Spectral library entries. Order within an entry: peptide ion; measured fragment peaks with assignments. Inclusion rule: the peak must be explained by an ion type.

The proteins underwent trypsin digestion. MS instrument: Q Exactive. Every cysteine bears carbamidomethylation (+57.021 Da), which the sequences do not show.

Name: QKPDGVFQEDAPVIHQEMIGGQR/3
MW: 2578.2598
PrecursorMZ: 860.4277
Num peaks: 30
120.0808 198 b2-H2O++
169.1333 99 int PV-CO
175.1189 170 y1
197.1283 104 int PV
213.0867 97 int PD
239.1501 999 b2-H2O
240.1337 527 b2-NH3
266.1247 96 int HQ
270.1082 219 int PDG
276.1338 147 int FQ
341.1817 286 int KPD
369.1766 248 int PDGV
417.2202 296 y4
528.2563 341 y9++
530.3046 135 y5
644.3044 102 int PDGVFQ
661.3449 289 y6
682.8588 187 y12++
718.3793 154 y13++
790.3867 431 y7
901.4219 132 y8-NH3
918.4455 629 y8
977.9760 91 y17++
1055.5045 718 y9
1162.0621 94 y21++
1168.5880 272 y10
1364.7095 480 y12
1435.7456 227 y13
1550.7759 117 y14
1679.8145 91 y15
Chance of being right: 99%

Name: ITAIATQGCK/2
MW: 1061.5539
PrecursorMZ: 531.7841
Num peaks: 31
129.1023 364 y1-H2O
130.0865 113 y1-NH3
145.0972 137 int TA-CO
147.1127 203 y1
155.0817 63 int TA-H2O
157.1336 308 int AI-CO
173.0922 202 int TA
185.1284 227 int AI
187.1441 591 a2
197.1284 999 b2-H2O
215.1391 296 b2
230.1136 96 int TQ
256.1658 67 int AIA
268.1654 592 b3-H2O
286.1764 171 b3
287.1356 65 int TQG
289.1325 78 y2-H2O
307.1432 272 y2
346.1174 73 int QGC
357.2159 92 int TAIA
358.1715 67 int ATQG
364.1649 635 y3
474.2136 132 y4-H2O
475.1968 285 y4-NH3
492.2232 218 y4
593.2709 465 y5
646.2983 115 y6-H2O
664.3086 837 y6
777.3912 276 y7
848.4288 394 y8
949.4739 204 y9
Chance of being right: 99%

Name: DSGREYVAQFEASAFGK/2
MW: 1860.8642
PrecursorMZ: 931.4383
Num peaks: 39
120.0809 963 imm(F)
129.1022 619 y1-H2O
130.0863 280 y1-NH3
136.0757 198 imm(Y)
147.1128 394 y1
186.1235 254 y2-H2O
187.1079 115 y2-NH3
200.1032 119 int AQ
204.1342 999 y2
277.1185 213 int FE
348.1556 104 int FEA
351.2023 767 y3
416.1883 112 b4
422.2399 245 y4
439.7050 97 b8++
503.7331 211 b9++
509.2720 251 y5
577.2681 221 b10++
580.3103 194 y6
641.7877 142 b11++
708.2927 148 b6
779.3658 159 a7
807.3624 387 b7
878.3992 352 b8
978.4586 133 a9
1006.4576 796 b9
1055.5164 97 y10
1125.5314 167 a10
1153.5260 204 b10
1254.5765 194 a11
1282.5712 349 b11
1325.6127 154 a12
1353.6063 125 b12
1412.6488 153 a13
1440.6411 183 b13
1483.6798 480 a14
1511.6747 286 b14
1630.7531 354 a15
1658.7408 130 b15
Chance of being right: 99%